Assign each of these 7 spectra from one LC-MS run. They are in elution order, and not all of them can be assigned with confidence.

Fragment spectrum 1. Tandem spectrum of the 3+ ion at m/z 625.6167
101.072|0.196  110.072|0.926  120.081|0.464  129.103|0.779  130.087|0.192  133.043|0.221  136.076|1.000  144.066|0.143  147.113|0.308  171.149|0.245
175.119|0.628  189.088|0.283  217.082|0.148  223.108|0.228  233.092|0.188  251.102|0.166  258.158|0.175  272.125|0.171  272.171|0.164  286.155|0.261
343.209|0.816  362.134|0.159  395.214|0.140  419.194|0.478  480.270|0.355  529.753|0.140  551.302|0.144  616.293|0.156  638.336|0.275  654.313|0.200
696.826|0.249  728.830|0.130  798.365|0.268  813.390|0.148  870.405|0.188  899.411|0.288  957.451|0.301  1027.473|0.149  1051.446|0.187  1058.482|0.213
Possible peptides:
* [Formyl]-KFDPM[Oxidation]GQQTC[Carbamidomethyl]SAHPAR, probability 0.60
Assignments: {"immonium Q": 101.072, "immonium H": 110.072, "immonium F": 120.081, "a1": 129.103, "immonium C(cam)": 133.043, "y1": 175.119, "b2-H2O": 286.155, "y3": 343.209, "b3": 419.194, "y4": 480.270, "y5": 551.302, "y6": 638.336, "y13-CH4SO++": 696.826, "y13++": 728.830, "y7": 798.365, "y8": 899.411, "y9": 1027.473}

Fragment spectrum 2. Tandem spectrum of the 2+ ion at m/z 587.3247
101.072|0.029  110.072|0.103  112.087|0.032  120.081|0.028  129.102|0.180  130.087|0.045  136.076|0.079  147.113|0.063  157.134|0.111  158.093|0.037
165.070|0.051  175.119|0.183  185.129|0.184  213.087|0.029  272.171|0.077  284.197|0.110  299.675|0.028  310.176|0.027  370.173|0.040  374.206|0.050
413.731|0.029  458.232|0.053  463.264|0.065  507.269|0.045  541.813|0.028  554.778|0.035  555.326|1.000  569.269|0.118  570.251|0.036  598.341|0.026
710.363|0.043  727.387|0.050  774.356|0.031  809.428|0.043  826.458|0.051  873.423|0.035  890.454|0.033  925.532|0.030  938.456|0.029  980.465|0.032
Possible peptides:
* ALVVEM[Oxidation]SRPR, probability 0.70
Assignments: {"immonium R-NH3": 112.087, "a2": 157.134, "y1-NH3": 158.093, "y1": 175.119, "b2": 185.129, "y2": 272.171, "b3": 284.197, "p-CH4SO++": 555.326, "y5-CH4SO": 598.341, "y6-CH4SO": 727.387, "y6-NH3": 774.356, "y7-CH4SO": 826.458, "y7-NH3": 873.423, "y7": 890.454}

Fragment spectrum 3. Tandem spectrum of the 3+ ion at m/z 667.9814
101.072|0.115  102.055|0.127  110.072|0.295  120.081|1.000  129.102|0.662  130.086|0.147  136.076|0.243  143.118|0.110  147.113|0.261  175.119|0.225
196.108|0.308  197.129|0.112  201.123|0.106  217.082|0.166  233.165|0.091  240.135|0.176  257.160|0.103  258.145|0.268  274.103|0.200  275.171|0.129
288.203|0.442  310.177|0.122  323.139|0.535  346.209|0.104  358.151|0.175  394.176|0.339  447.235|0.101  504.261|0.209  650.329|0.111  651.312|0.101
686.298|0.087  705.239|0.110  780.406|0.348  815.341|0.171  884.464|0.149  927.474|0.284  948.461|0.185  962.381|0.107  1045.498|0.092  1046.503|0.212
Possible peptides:
* [Formyl]-TKPSDEEM[Oxidation]LFIYGHYK, probability 0.85
Intensity explained: 55%
Backbone bonds with an ion: 10 of 15
Protein: Acyl-CoA-binding protein (DBI, P07108)
Taxon: Homo sapiens
Assignments: {"a1": 102.055, "immonium H": 110.072, "immonium F": 120.081, "y1-H2O": 129.102, "y1-NH3": 130.086, "immonium Y": 136.076, "y1": 147.113, "b2-H2O": 240.135, "b2": 258.145, "y2": 310.177, "YGH internal": 358.151, "y3": 447.235, "y4": 504.261, "b6": 686.298, "PSDEEM[Oxidation] internal": 705.239, "y6": 780.406, "b7": 815.341, "y7": 927.474, "b8": 962.381}

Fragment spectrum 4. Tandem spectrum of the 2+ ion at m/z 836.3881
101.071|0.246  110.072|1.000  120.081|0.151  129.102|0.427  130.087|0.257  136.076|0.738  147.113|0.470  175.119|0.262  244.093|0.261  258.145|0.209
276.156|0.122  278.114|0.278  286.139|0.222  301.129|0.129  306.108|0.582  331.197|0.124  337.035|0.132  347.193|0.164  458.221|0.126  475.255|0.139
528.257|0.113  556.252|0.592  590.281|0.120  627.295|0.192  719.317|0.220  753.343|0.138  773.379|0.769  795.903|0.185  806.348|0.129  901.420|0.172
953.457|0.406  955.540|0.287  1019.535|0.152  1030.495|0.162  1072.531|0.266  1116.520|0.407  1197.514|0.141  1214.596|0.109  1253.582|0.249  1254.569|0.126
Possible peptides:
* [Formyl]-NYLHYSLYDQAEK, probability 0.90
Intensity explained: 73%
Backbone bonds with an ion: 11 of 12
Protein: 26S proteasome non-ATPase regulatory subunit 3 (PSMD3, O43242)
Taxon: Homo sapiens
Assignments: {"immonium Q": 101.071, "immonium H": 110.072, "y1-H2O": 129.102, "y1-NH3": 130.087, "immonium Y": 136.076, "y1": 147.113, "DQ internal": 244.093, "y2-H2O": 258.145, "y2": 276.156, "a2": 278.114, "HY internal": 301.129, "b2": 306.108, "y3": 347.193, "y4-NH3": 458.221, "y4": 475.255, "a4": 528.257, "b4": 556.252, "y5": 590.281, "y10++": 627.295, "b5": 719.317, "y6": 753.343, "b6": 806.348, "b7-H2O": 901.420, "y8": 953.457, "y9": 1116.520, "b9": 1197.514, "y10": 1253.582}

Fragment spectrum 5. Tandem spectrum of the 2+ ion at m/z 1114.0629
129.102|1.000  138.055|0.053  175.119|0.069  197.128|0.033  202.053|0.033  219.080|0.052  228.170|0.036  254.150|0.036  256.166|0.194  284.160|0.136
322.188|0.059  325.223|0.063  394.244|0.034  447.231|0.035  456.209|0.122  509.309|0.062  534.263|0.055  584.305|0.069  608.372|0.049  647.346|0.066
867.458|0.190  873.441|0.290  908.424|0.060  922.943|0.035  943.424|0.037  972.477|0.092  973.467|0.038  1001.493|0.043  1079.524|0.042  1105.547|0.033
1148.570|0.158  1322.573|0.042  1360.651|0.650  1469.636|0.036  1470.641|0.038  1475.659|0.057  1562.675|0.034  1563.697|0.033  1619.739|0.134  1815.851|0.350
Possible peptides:
* [Formyl]-VGVKPVGSDPDFQPELSGAGSR, probability 0.85
Intensity explained: 64%
Backbone bonds with an ion: 12 of 21
Protein: Thioredoxin-like protein 1 (TXNL1, O43396)
Taxon: Homo sapiens
Assignments: {"y1": 175.119, "PV internal": 197.128, "VK internal": 228.170, "PVG internal": 254.150, "a3": 256.166, "b3": 284.160, "VKP internal": 325.223, "b4-H2O": 394.244, "y5": 447.231, "PVGSD internal": 456.209, "b5": 509.309, "y6": 534.263, "b6": 608.372, "y7": 647.346, "b9": 867.458, "y9": 873.441, "y18++": 908.424, "y19++": 972.477, "y10": 1001.493, "p-NH3++": 1105.547, "y11": 1148.570, "y13": 1360.651, "y16": 1619.739, "y18": 1815.851}

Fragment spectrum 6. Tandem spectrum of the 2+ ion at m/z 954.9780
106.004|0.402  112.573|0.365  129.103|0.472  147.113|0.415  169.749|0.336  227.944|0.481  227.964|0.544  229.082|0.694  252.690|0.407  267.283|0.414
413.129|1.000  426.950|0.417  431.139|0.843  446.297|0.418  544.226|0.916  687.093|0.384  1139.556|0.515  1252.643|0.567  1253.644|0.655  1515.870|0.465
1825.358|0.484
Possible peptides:
* [Formyl]-EASDIILTDDNFTSIVK, probability 0.40
Assignments: {"y1-H2O": 129.103, "y1": 147.113, "b2": 229.082, "b4-H2O": 413.129, "b4": 431.139, "y4": 446.297, "b5": 544.226, "y10": 1139.556, "y11": 1252.643, "y11 M+1": 1253.644}

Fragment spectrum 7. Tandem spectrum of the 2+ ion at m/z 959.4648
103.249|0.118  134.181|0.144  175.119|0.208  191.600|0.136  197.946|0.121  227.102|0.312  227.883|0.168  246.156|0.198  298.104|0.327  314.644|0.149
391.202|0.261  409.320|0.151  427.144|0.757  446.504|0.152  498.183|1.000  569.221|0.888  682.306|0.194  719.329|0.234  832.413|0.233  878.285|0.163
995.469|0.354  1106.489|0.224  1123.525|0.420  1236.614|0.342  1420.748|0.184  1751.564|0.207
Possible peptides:
* [Formyl]-GDPEAALIQYLTNEEAR, probability 0.90
Intensity explained: 74%
Backbone bonds with an ion: 11 of 16
Protein: RNA-binding protein 27 (RBM27, Q9P2N5)
Taxon: Homo sapiens
Assignments: {"y1": 175.119, "PE internal": 227.102, "y2": 246.156, "b3": 298.104, "b4": 427.144, "b5": 498.183, "b6": 569.221, "b7": 682.306, "y6": 719.329, "y7": 832.413, "y8": 995.469, "y9": 1123.525, "y10": 1236.614, "y12": 1420.748}

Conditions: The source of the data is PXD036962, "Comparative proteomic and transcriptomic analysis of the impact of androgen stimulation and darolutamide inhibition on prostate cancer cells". Species of origin: Homo sapiens. VCaP cells lysed in 5% SDS, trypsin digestion (S-trap), high-pH reverse phase fractionation into 6 fractions, 2 h nanoLC-MS/MS on Q Exactive Plus, label-free quantification with MaxQuant. Sample details: strain: VCaP; material: prostate cancer cell line. Digested with trypsin. MS2 spectra: HCD, acquired on Q Exactive Plus.